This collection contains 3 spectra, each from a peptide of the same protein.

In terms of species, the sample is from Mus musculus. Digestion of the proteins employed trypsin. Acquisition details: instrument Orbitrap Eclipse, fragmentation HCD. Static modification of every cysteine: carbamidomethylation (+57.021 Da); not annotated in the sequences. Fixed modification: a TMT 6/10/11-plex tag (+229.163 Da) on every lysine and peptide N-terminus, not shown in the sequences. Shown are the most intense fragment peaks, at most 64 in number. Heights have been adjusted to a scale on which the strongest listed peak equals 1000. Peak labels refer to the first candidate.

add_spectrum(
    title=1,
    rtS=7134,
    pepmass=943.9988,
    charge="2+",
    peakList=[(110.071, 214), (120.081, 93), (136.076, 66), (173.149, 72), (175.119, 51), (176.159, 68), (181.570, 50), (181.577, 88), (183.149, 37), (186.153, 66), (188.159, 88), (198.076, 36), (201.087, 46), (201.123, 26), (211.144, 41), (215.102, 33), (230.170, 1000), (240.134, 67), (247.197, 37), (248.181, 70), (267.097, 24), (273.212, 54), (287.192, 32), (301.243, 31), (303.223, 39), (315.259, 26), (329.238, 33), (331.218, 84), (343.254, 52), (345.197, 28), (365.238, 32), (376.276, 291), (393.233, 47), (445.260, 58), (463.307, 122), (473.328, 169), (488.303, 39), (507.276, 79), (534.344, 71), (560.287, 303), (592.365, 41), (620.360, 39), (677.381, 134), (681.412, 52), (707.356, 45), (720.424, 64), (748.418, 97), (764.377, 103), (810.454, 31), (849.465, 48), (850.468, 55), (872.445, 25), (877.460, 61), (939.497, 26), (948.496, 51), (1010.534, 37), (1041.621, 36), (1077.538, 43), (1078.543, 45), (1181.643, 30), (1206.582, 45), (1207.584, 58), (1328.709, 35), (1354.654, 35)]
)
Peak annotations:
* 376.276 = y1 +K
* 463.307 = y2 +S
* 534.344 = y3 +A
* 681.412 = y4 +F
* 810.454 = y5 +E
* 939.497 = y6 +E
* 1010.534 = y7 +A
* 331.218 = b1 +T
* 445.260 = b2 +N
* 560.287 = b3 +D
* 707.356 = b4 +F
* 764.377 = b5 +G
* 877.460 = b6 +L
* 948.496 = b7 +A
* 1077.538 = b8 +E
* 1206.582 = b9 +E
* 303.223 = a1
* 849.465 = a6
* 120.081 = Imm-F
* 230.170 = whole tag
* 1078.543 = b8 13C
* 1207.584 = b9 13C
Proposed peptide: TNDFGLAEEFASK
Confidence: 0.99

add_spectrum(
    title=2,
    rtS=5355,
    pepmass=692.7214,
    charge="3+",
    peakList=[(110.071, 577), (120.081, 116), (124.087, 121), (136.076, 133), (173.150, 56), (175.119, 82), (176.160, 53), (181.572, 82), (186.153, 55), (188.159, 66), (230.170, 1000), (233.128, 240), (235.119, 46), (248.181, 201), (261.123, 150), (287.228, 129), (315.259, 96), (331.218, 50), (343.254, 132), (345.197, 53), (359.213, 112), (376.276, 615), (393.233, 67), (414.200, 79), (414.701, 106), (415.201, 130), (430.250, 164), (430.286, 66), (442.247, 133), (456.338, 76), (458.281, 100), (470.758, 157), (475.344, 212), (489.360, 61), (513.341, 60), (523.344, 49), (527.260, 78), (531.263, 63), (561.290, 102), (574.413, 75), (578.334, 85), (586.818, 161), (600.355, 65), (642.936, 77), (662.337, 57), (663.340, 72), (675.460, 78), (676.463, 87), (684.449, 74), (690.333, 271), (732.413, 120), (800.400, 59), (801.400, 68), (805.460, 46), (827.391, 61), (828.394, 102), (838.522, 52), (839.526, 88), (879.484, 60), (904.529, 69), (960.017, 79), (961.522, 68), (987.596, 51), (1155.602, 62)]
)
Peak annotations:
* 376.276 = y1 +K
* 578.334 = y3 +SD
* 805.460 = y5 +NL
* 904.529 = y6 +V
* 343.254 = b1 +L
* 456.338 = b2 +L
* 684.449 = b4 +LD
* 586.818 = b8 2+
* 1155.602 = b8-NH3
* 315.259 = a1
* 230.170 = whole tag
Proposed peptide: LLLDRGCDVNLSDK
Confidence: 0.99
Looks chimeric with: EAMEHPYFYTVVK (3+), giving b2 430.250, y2 475.344, b3 561.290, y3 574.413, y4 675.460, b4 690.333, b5 827.391, y5 838.522

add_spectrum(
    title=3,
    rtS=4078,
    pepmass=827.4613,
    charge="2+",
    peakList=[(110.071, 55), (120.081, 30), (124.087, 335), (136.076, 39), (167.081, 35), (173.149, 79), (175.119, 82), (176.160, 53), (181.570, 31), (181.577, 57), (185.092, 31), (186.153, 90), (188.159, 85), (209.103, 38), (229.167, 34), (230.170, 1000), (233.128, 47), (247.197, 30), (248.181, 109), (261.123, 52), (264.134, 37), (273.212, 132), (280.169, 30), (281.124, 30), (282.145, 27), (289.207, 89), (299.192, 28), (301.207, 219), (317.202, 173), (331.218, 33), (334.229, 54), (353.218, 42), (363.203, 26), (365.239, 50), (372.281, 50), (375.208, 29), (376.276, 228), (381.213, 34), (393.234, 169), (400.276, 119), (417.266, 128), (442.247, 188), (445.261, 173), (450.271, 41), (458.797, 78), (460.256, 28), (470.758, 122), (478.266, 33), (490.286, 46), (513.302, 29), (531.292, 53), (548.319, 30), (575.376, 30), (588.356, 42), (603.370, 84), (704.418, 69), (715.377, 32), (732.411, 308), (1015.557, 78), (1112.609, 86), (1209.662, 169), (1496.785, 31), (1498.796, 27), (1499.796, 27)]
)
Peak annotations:
* 175.119 = y1 +R
* 548.319 = y4 +PYI
* 732.411 = y6 +PS
* 1015.557 = y9 +PSV
* 1112.609 = y10 +P
* 1209.662 = y11 +P
* 317.202 = b1 +S
* 445.261 = b2 +Q
* 531.292 = y4-NH3
* 715.377 = y6-NH3
* 289.207 = a1
* 417.266 = a2
* 264.134 = internal PPS-H2O
* 282.145 = internal PPS
* 381.213 = internal PPSV
* 478.266 = internal PPPSV
* 136.076 = Imm-Y
* 230.170 = whole tag
Proposed peptide: SQPPPSVPSPYIR
Confidence: 0.99

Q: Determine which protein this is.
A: Protein TANC1 (Tanc1, Q0VGY8).